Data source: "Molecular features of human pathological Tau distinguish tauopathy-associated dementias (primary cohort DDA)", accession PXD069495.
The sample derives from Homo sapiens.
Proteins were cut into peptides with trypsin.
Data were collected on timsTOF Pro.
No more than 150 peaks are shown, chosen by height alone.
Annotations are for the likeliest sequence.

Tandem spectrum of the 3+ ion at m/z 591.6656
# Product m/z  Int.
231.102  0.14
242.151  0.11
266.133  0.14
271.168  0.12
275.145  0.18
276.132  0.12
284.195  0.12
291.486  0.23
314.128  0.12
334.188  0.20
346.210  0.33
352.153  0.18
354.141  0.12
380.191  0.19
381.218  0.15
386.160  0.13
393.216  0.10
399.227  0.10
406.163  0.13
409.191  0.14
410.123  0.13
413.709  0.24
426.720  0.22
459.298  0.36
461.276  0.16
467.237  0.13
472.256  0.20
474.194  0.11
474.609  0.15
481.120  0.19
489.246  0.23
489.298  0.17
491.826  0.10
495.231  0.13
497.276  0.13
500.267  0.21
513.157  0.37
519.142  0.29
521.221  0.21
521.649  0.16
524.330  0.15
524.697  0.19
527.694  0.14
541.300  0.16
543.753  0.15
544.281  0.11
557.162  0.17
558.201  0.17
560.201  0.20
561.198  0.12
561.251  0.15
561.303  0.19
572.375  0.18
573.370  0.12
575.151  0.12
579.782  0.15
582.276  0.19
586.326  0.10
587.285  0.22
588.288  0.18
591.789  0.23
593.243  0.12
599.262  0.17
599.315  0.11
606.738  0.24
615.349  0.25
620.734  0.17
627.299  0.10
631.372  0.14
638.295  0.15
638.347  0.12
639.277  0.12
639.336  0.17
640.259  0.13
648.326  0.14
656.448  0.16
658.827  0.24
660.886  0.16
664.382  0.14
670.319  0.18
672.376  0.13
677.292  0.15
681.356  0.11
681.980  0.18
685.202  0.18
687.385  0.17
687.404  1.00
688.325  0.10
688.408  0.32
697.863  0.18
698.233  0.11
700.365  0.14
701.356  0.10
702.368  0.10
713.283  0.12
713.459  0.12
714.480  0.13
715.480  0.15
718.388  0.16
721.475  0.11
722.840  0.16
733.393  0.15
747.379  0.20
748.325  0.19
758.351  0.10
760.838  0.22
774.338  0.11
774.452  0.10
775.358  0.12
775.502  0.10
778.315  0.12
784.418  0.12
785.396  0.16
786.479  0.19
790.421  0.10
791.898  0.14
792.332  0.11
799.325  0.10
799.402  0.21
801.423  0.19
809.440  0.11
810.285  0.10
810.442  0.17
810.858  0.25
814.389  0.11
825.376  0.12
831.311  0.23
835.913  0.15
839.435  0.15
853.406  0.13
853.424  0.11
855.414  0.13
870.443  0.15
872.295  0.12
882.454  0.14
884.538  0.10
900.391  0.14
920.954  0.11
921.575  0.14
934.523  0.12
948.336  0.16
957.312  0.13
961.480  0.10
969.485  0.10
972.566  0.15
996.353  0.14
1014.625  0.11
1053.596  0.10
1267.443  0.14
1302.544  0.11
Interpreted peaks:
m/z 346.210: y4
m/z 459.298: y5
m/z 572.375: y6
m/z 687.404: y7
m/z 786.479: y8
m/z 972.566: y10
m/z 587.285: b5
m/z 700.365: b6
m/z 801.423: b7
m/z 870.443: b8-H2O
m/z 672.376: a6
m/z 688.408: y7 iso1
Best match: LPNDFLTSVVDLIGAAK
Conf.: 0.99
Formula: C81H133N19O25
Calculated monoisotopic mass: 1771.9720 Da
Explained intensity: 14%
From protein: Connector enhancer of kinase suppressor of ras 2 (CNKSR2, Q8WXI2)
Neutral mass: 1771.975 Da
Order not shown by the fragments: L1-F5, S8-V9, G14-K17